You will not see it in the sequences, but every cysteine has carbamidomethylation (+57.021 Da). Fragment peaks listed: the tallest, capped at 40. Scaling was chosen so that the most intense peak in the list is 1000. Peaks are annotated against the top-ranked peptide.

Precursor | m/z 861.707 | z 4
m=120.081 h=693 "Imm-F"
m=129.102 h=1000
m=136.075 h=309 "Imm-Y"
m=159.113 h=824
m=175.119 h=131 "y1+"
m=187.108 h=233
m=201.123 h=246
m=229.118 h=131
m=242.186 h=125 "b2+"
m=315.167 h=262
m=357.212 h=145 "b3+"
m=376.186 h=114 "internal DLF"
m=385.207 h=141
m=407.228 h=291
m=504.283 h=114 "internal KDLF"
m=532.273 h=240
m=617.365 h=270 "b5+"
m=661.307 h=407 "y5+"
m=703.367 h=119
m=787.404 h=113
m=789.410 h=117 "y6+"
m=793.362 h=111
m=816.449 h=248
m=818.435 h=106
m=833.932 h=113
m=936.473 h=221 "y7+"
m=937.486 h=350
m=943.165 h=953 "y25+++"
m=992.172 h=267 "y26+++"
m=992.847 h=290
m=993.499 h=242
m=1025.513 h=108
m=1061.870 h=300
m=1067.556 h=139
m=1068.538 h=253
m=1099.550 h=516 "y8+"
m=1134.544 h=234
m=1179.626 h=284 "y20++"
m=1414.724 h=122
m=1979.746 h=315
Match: IKDLFPDGSISSSTKLVLVNMVYFKGQWDR (90%)
PTMs: none
Molecular formula: C158H247N39O45S
Explained intensity: 42%
Backbone bonds with an ion: 10 of 29
Protein match: Serpin B13 (SERPINB13, Q9UIV8)
Protein positions: 160-189
Neutral mass: 3442.799 Da

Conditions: Derived from Homo sapiens. Digest: trypsin. Ion dissociation was performed by HCD.